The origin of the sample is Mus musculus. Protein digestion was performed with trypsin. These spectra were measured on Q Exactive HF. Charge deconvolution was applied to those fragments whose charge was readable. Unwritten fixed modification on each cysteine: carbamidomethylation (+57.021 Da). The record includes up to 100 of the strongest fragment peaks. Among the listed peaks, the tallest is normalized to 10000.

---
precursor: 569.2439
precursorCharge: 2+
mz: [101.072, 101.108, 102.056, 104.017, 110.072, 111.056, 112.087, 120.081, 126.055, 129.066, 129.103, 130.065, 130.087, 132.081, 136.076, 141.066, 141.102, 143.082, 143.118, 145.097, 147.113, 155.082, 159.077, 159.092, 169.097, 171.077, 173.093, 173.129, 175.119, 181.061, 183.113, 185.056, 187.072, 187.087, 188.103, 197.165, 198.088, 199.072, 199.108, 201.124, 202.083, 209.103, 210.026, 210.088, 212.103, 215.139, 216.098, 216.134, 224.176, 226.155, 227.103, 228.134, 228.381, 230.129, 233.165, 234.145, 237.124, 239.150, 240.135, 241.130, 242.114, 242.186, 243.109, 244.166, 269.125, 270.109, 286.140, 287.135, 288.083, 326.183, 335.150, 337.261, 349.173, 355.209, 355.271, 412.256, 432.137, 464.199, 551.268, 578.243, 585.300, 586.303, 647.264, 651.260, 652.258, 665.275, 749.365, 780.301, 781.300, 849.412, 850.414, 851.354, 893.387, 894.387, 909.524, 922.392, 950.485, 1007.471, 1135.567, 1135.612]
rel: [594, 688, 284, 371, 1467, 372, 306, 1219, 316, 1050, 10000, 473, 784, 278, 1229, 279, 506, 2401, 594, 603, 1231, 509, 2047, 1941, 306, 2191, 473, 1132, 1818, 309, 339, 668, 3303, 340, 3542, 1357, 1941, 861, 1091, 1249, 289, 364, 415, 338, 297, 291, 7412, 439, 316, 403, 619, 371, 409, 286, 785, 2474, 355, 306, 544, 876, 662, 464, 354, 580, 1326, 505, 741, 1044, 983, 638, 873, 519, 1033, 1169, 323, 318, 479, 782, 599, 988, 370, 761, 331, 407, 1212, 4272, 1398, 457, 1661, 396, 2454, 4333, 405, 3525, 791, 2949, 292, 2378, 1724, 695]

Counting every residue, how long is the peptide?
The peptide is 10 residues long.

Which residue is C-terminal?
Lysine, written K.

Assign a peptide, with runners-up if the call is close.
NTAWSNDDSK [0.99]

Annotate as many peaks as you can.
immonium K (101.108); y1-H2O (129.103); y1-NH3 (130.087); y1 (147.113); immonium W (159.092); a2 (188.103); b2-H2O (198.088); b2-NH3 (199.072); b2 (216.098); y2-H2O (216.134); y2 (234.145); b3-H2O (269.125); b3-NH3 (270.109); b3 (287.135); y3 (349.173); int(SNDD) (432.137); y4 (464.199); y5 (578.243); y6-H2O (647.264); y6 (665.275); y7 (851.354); y8 (922.392)

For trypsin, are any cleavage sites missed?
No missed cleavages.

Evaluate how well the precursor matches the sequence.
The m/z should be 569.2440 in theory, so the error is -0.2 ppm.